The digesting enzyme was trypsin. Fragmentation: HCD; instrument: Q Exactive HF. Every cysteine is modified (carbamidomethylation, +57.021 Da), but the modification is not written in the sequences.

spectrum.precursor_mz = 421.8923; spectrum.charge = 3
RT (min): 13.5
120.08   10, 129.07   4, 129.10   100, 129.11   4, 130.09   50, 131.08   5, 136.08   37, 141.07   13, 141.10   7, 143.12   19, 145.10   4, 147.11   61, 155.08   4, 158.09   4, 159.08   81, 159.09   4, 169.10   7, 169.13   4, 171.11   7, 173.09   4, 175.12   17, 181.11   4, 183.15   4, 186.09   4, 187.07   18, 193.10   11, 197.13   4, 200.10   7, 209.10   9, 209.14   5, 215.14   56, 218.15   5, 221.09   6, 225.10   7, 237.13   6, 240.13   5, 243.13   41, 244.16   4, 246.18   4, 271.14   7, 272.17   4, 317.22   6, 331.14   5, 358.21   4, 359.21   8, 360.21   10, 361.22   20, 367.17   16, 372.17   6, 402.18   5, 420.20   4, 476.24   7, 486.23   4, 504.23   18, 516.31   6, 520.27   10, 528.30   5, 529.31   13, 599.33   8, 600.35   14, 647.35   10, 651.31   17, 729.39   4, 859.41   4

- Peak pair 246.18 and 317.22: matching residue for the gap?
  The spacing of 71.04 matches alanine (A), whose residue mass is 71.04.

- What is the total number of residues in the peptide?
  12 residues.

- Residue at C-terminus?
  Lysine (K).

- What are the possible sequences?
  1. HSAAHIMAQAVK	0.99

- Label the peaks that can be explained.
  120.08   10 [?], 129.07   4 [?], 129.10   100 [y1-H2O], 129.11   4 [?], 130.09   50 [y1-NH3], 131.08   5 [?], 136.08   37 [?], 141.07   13 [?], 141.10   7 [?], 143.12   19 [?], 145.10   4 [?], 147.11   61 [y1], 155.08   4 [?], 158.09   4 [?], 159.08   81 [?], 159.09   4 [?], 169.10   7 [?], 169.13   4 [?], 171.11   7 [?], 173.09   4 [?], 175.12   17 [?], 181.11   4 [?], 183.15   4 [?], 186.09   4 [?], 187.07   18 [?], 193.10   11 [?], 197.13   4 [?], 200.10   7 [?], 209.10   9 [?], 209.14   5 [?], 215.14   56 [?], 218.15   5 [?], 221.09   6 [?], 225.10   7 [b2], 237.13   6 [?], 240.13   5 [?], 243.13   41 [?], 244.16   4 [?], 246.18   4 [y2], 271.14   7 [int AQA], 272.17   4 [?], 317.22   6 [y3], 331.14   5 [int MAQ], 358.21   4 [?], 359.21   8 [?], 360.21   10 [?], 361.22   20 [?], 367.17   16 [b4], 372.17   6 [?], 402.18   5 [int MAQA], 420.20   4 [?], 476.24   7 [a5], 486.23   4 [b5-H2O], 504.23   18 [b5], 516.31   6 [y5], 520.27   10 [?], 528.30   5 [?], 529.31   13 [?], 599.33   8 [?], 600.35   14 [?], 647.35   10 [y6], 651.31   17 [?], 729.39   4 [?], 859.41   4 [?]